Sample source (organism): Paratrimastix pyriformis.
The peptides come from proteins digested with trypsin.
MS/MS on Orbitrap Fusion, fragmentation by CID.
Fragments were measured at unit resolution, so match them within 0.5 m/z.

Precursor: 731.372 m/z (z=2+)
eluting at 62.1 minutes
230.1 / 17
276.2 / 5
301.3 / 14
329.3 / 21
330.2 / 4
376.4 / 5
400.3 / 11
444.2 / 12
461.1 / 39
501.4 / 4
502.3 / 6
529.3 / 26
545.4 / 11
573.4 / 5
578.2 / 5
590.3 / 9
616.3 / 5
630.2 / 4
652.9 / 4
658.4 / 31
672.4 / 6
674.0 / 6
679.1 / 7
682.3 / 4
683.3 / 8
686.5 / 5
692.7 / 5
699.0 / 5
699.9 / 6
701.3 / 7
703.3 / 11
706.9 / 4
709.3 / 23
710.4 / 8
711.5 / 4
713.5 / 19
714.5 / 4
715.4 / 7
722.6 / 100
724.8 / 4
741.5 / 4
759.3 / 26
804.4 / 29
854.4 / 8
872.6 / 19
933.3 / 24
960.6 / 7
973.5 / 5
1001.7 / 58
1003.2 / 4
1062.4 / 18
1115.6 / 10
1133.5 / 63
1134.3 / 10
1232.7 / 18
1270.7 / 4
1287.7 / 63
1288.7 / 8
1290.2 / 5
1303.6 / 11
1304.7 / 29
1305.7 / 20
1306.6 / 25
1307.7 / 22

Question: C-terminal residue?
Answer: Arginine, symbol R.

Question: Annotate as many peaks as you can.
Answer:
y(4)+: 461.1
y(5)+ +E: 590.3
y(6)+ +L: 703.3
y(7)+ +T: 804.4
y(8)+ +E: 933.3
y(9)+ +E: 1062.4
y(10)+ +A: 1133.5
b(1)+ +[TMT6plex]-V: 329.3
b(2)+ +A: 400.3
b(3)+ +E: 529.3
b(4)+ +E: 658.4
b(5)+ +T: 759.3
b(6)+ +L: 872.6
b(7)+ +E: 1001.7
b(8)+ +N: 1115.6
b(10)+ +GD: 1287.7
y(4)-NH3+: 444.2
y(6)-NH3+: 686.5
b(5)-H2O+: 741.5
b(6)-H2O+: 854.4
b(10)-NH3+: 1270.7
a(1)+: 301.3
a(3)+: 501.4
a(7)+: 973.5
precursor-H2O++: 722.6
y(10)+ isotope: 1134.3
b(10)+ isotope: 1288.7

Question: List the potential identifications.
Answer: [TMT6plex]-VAEETLENGDR (99%)

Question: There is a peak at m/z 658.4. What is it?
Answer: That's b(4)+ at m/z 658.4, in other words the first 4 residues (VAEE), charge 1+.

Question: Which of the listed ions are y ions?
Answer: y4, y5, y6, y7, y8, y9 and y10.

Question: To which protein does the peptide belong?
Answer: Uncharacterized protein (PAPYR_2242, A0ABQ8UPX3), residues 275 to 285.